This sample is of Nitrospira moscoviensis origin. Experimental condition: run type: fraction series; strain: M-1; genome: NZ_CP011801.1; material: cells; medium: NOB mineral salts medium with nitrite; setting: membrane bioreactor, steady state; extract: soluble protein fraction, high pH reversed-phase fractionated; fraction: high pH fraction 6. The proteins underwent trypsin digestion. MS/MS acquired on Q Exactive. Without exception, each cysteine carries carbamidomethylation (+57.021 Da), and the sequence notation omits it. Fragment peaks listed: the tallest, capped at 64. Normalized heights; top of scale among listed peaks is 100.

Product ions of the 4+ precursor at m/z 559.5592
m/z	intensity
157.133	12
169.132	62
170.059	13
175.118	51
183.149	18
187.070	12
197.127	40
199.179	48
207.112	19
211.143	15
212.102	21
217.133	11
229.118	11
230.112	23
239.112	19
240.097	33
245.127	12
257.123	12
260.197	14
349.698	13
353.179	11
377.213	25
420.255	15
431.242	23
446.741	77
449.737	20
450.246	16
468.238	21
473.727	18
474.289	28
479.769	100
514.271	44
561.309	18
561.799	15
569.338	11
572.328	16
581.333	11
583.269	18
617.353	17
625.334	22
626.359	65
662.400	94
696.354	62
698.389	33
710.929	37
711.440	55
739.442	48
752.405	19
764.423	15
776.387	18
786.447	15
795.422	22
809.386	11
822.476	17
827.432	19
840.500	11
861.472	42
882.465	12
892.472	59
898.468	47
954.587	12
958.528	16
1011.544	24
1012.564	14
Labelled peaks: 175.118 y1, 377.213 y3, 514.271 y4, 698.389 y6, 349.698 y6^2, 827.432 y7, 898.468 y8, 449.737 y8^2, 1011.544 y9, 569.338 b5, 626.359 b6, 739.442 b7, 861.472 b16^2, 561.309 y10-H2O^2, 561.799 y10-NH3^2, 625.334 y11-H2O^2, 822.476 b8-H2O
Suggested sequence: IREGLGLTQQQLAEALHTTR (very high, 99%)
PTMs: none | Monoisotopic mass: 2234.2131 Da | Bonds covered: 10 of 19 | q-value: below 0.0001 | Species: Nitrospira moscoviensis | Measured neutral mass: 2234.208 Da | Residues the ladder does not order: I1-L5, T8-Q11, A15-L16